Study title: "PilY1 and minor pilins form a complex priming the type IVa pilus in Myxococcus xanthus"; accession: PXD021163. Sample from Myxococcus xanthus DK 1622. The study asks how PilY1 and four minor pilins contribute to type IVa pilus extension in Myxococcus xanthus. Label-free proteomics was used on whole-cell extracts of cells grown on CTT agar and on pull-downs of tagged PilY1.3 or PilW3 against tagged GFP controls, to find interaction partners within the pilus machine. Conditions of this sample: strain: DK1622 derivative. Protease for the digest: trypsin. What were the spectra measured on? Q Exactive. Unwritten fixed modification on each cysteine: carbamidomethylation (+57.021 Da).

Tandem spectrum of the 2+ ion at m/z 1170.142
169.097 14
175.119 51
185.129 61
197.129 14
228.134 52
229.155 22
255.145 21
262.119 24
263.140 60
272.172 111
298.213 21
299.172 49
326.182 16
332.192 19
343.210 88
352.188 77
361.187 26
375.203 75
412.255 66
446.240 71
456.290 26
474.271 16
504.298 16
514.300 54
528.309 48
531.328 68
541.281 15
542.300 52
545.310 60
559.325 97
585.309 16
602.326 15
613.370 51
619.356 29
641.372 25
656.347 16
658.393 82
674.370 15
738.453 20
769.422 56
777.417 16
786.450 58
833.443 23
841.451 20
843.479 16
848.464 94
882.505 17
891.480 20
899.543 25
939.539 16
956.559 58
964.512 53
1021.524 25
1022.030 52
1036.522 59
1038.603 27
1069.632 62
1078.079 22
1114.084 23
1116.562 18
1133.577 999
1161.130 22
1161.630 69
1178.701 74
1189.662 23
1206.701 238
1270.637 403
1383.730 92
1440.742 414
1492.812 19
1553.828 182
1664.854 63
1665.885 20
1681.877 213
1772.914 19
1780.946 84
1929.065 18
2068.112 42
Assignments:
175.119,y1
272.172,y2
343.210,y3
456.290,y4
619.356,y5
848.464,y8
1036.522,y10
1133.577,y11
1270.637,y12
1383.730,y13
1440.742,y14
1553.828,y15
777.417,y15(2+)
1681.877,y16
841.451,y16(2+)
1780.946,y17
964.512,y18(2+)
1078.079,y20(2+)
185.129,b2
298.213,b3
412.255,b4
559.325,b5
658.393,b6
786.450,b7
899.543,b8
956.559,b9
1069.632,b10
1206.701,b11
2068.112,b20
255.145,y2-NH3
326.182,y3-NH3
602.326,y5-NH3
1664.854,y16-NH3
542.300,b5-NH3
641.372,b6-NH3
769.422,b7-NH3
882.505,b8-NH3
939.539,b9-NH3
1189.662,b11-NH3
531.328,a5
1178.701,a11
1161.130,precursor-H2O(2+)
1161.630,precursor-NH3(2+)
169.097,internal-AP
228.134,internal-LN
262.119,internal-NF
299.172,internal-ALN
361.187,internal-NFV
375.203,internal-LNF
446.240,internal-ALNF
474.271,internal-LNFV
Top candidate: LALNFVQLGLHPGMGATYLAPR, 0.99
Molecular formula: C108H171N29O27S
Monoisotopic mass: 2338.2620 Da
Protein's organism: Myxococcus xanthus
Neutral mass: 2338.269 Da
Order taken from the database: L1-A2, G13-M14, G15-T17